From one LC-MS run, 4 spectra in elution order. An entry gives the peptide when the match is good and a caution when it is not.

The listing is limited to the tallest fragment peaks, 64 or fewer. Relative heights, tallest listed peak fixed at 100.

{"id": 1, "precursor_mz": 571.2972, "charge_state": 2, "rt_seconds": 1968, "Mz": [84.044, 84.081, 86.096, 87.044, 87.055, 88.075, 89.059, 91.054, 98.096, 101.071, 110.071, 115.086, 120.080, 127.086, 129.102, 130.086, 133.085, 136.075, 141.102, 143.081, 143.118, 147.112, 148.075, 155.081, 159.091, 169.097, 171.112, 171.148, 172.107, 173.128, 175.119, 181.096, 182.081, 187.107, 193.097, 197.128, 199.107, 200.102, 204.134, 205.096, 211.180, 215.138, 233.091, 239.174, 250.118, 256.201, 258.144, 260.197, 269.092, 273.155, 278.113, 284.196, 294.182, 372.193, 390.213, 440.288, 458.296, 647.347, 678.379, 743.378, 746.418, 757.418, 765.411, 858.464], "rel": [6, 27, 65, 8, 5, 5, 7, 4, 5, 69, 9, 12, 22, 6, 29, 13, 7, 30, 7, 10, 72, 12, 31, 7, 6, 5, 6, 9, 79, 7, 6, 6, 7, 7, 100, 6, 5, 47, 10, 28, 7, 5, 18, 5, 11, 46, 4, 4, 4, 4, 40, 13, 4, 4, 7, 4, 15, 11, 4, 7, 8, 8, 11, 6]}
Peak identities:
mz,ion
193.097,a1
86.096,imm L/I
278.113,b2
136.075,imm Y
129.102,y1-H2O
84.081,imm K-NH3
458.296,y4
130.086,y1-NH3
147.112,y1
765.411,y7
250.118,a2
260.197,y2
440.288,y4-H2O
678.379,y6
Best hit: [Carbamidomethyl]-YGVSGYPTLK - 0.70

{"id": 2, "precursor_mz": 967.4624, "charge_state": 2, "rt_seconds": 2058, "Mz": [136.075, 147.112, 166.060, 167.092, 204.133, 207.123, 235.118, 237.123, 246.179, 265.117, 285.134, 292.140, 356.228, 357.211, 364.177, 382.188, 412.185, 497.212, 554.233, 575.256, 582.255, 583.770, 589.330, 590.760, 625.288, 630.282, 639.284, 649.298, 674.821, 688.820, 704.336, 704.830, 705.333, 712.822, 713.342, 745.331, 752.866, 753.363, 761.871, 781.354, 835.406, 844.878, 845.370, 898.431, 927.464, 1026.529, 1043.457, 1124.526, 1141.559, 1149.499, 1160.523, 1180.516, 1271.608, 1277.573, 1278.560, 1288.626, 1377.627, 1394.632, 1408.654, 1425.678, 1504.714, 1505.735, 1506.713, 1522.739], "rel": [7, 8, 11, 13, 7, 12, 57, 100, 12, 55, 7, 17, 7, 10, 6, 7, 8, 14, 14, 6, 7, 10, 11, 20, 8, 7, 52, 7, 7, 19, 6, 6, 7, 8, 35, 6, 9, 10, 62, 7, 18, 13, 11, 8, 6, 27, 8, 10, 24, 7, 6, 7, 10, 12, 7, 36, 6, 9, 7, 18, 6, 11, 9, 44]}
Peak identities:
mz,ion
237.123,a2
761.871,y14^2+
235.118,int(PH)
265.117,b2
1522.739,y14
1288.626,y12
713.342,y13^2+
1026.529,y10
1141.559,y11
1425.678,y13
835.406,y15^2+
497.212,int(PHFD)
207.123,int(PH-CO)
589.330,y6
1124.526,y11-NH3
1271.608,y12-NH3
753.363,y14-NH3^2+
752.866,y14-H2O^2+
412.185,b3
136.075,imm Y
382.188,int(FPH)
285.134,int(HF)
204.133,y2
1408.654,y13-NH3
705.333,y13-NH3^2+ isotope
356.228,int(QVK)
704.830,y13-NH3^2+
927.464,y9
704.336,y13-H2O^2+
1504.714,y14-H2O
Best hit: TYFPHFDVSH[Carbamidomethyl]GSAQVKG - 0.70

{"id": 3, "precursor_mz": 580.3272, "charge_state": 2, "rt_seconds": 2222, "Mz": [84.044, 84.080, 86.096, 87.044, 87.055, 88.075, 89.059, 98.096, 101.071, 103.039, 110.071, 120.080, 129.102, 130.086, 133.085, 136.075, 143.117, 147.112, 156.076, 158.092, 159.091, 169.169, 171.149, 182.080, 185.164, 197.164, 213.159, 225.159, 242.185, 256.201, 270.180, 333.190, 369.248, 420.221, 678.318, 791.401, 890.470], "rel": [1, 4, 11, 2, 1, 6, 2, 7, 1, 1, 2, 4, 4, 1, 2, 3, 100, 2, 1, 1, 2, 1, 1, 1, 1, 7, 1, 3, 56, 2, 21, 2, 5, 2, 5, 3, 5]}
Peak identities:
mz,ion
143.117,a1
242.185,a2
270.180,b2
86.096,imm L/I
890.470,y8
369.248,b3
678.318,y6
84.080,imm K-NH3
129.102,y1-H2O
791.401,y7
147.112,y1
333.190,y2
159.091,imm W
420.221,y3
130.086,y1-NH3
185.164,int(VL-CO)
213.159,int(VL)
87.055,imm N
Best hit: [Carbamidomethyl]-IVVLGSNSWK - 0.75

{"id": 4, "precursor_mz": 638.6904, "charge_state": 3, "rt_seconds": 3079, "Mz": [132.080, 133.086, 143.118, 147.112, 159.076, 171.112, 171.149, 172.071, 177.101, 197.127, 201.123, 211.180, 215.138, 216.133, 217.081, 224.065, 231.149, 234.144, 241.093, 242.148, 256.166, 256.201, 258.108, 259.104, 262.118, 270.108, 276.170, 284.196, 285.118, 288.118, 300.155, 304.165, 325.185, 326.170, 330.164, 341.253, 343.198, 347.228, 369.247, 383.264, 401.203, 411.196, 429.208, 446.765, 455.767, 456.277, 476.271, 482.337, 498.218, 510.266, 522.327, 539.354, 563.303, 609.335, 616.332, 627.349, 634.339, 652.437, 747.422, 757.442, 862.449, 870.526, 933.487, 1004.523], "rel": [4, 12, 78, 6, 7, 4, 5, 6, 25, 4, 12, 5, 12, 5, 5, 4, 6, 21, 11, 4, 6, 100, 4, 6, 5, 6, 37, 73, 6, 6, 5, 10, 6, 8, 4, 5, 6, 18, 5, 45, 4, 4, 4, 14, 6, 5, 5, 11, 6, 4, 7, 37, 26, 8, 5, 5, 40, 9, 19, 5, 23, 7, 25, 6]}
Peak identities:
mz,ion
256.201,a2
143.118,a1
284.196,b2
383.264,b3
634.339,y6
539.354,b5
563.303,y5
933.487,y9
862.449,y8
234.144,y2
747.422,y7
347.228,y3
201.123,int(LS)
241.093,int(GNS-H2O)
482.337,b4
652.437,b6
159.076,int(SA)
172.071,int(GN)
288.118,int(ASE)
270.108,int(ASE-H2O)
256.166,int(VVG)
259.104,int(GNS)
147.112,y1
1004.523,y10
216.133,y2-H2O
300.155,int(ADI)
616.332,y6-H2O
369.247,int(LVVG)
217.081,int(SE)
476.271,y4
171.112,b1
330.164,int(SEL)
401.203,int(IASE)
258.108,int(AAD)
Best hit: [Carbamidomethyl]-ILVVGIGNSAADIASELSK - 0.90
Precursor error: +1.3 ppm
Share of listed intensity explained: 73%
Bond coverage: 16 of 18

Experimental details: Proteolysis: trypsin. Fragmented using HCD.